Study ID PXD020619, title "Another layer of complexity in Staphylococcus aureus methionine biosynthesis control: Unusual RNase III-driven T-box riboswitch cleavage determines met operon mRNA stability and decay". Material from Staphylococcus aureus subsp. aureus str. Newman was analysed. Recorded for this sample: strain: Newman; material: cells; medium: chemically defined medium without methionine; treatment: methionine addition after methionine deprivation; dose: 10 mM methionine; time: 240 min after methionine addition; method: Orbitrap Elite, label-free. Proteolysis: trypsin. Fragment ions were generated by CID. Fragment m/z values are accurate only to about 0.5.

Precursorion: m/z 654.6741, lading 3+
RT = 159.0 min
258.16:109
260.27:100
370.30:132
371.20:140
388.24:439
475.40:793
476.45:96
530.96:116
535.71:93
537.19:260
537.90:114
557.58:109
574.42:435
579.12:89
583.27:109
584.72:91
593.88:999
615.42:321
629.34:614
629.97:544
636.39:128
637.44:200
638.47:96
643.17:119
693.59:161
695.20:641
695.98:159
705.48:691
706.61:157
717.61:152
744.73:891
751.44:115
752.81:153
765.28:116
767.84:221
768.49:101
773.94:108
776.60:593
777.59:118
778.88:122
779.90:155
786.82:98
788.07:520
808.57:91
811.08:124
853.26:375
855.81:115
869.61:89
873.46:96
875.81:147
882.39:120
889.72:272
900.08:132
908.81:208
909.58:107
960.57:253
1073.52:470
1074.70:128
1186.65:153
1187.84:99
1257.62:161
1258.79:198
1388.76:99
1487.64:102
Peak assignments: 260.27 -> y2; 388.24 -> y3; 475.40 -> y4; 574.42 -> y5; 705.48 -> y6; 776.60 -> y7; 889.72 -> y8; 853.26 -> y15²⁺; 258.16 -> b2; 615.42 -> b5; 960.57 -> b8; 1073.52 -> b9; 1186.65 -> b10; 593.88 -> b10²⁺; 1257.62 -> b11; 629.34 -> b11²⁺; 1388.76 -> b12; 695.20 -> b12²⁺; 1487.64 -> b13; 744.73 -> b13²⁺; 788.07 -> b14²⁺; 908.81 -> b16²⁺; 476.45 -> y4 13C; 706.61 -> y6 13C; 777.59 -> y7 13C; 1074.70 -> b9 13C; 1187.84 -> b10 13C
Candidate peptides:
- (cam)-SIEEVTDEILAMVSQIK, likely
Measured neutral mass: 1961.000 Da